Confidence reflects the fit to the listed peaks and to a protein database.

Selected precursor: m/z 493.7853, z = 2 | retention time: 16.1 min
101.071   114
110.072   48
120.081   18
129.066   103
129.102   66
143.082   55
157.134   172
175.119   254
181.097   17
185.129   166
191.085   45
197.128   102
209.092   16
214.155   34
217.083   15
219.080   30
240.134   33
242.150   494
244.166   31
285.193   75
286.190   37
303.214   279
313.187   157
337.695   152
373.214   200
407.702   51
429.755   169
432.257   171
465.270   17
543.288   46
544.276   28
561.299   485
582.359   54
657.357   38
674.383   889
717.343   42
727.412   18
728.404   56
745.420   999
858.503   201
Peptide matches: {"GALALEEKR": "99%"}
PTMs: none; Monoisotopic mass: 985.5556 Da; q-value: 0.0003; Protein match: Myosin-9 (MYH9, P35579); Stretches of unproven order: none
Ions assigned:
- 175.119: y1+
- 303.214: y2+
- 432.257: y3+
- 561.299: y4+
- 674.383: y5+
- 337.695: y5++
- 745.420: y6+
- 373.214: y6++
- 858.503: y7+
- 429.755: y7++
- 465.270: y8++
- 129.066: b2+
- 242.150: b3+
- 313.187: b4+
- 286.190: y2-NH3+
- 543.288: y4-H2O+
- 544.276: y4-NH3+
- 657.357: y5-NH3+
- 727.412: y6-H2O+
- 101.071: a2+
- 214.155: a3+
- 285.193: a4+
- 157.134: int. AL-CO
- 185.129: int. AL

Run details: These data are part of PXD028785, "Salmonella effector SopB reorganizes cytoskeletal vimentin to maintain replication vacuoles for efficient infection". The biological material was derived from Homo sapiens. Sample conditions: material: cell lysate; extract: anti-vimentin immunoprecipitation. Protease: trypsin. Precursors were fragmented using HCD; instrument: Q Exactive HF.